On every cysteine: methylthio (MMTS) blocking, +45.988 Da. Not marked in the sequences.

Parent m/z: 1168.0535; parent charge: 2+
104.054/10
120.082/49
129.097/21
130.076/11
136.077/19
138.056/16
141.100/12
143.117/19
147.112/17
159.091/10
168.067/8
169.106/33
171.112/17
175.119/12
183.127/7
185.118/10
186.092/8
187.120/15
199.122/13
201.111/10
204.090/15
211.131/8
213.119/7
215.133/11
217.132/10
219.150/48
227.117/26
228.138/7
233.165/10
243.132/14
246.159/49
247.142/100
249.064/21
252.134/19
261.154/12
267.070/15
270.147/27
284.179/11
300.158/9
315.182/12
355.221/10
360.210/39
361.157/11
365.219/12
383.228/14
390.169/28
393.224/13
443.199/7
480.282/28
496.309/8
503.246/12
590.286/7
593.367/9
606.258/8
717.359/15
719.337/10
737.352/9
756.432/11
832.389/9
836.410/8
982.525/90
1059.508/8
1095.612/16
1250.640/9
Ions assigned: b2 = 247.142, y8 = 982.525, imm F = 120.082, a2 = 219.150, y4 = 480.282, internal PEY = 390.169, imm Y = 136.077, y1 = 147.112, y9 = 1095.612, y6 = 756.432, imm M = 104.054, y5 = 593.367, internal PEYLSF = 737.352, internal PEYLS = 590.286
Sequence: VFIMDNCEELIPEYLSFVK (0.90)
Elemental formula: C107H163N21O31S3
Calculated mass: 2334.0986 Da
Error: -2.6 ppm
Share of listed intensity explained: 39%
Bonds covered: 7 of 18
Measured neutral mass: 2334.092 Da

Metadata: Source organism: Solanum tuberosum. Experimental condition: material: tuber tissue. The digestion used trypsin. Acquisition was done on Q Exactive.